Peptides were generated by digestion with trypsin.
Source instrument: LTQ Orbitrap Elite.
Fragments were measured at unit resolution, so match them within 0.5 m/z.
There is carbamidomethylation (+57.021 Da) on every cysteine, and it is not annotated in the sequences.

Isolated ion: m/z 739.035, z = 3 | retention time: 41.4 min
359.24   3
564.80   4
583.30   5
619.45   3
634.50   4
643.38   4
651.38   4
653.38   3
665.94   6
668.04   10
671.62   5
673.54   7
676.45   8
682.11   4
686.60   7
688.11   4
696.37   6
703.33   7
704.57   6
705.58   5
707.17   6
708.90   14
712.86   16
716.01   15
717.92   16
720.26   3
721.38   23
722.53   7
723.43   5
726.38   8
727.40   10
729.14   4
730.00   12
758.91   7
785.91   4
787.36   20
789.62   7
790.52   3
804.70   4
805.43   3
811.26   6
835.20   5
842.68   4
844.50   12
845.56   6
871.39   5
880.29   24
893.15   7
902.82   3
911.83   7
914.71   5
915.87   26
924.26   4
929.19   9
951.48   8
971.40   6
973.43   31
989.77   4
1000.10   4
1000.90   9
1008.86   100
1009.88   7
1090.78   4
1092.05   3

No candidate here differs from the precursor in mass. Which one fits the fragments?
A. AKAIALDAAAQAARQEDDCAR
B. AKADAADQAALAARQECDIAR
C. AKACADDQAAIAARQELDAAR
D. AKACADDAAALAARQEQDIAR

Option B. b and y ions matched to peaks: 5 for A, 14 for B, 4 for C and 9 for D.

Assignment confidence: very strong, 99%
Annotation: y19^2+ = 1008.86 | y18^2+ = 973.43 | y17^2+ = 915.87 | y16^2+ = 880.29 | y14^2+ = 787.36 | b15-H2O^2+ = 717.92 | y15^2+ = 844.50 | b18^2+ = 929.19 | y3 = 359.24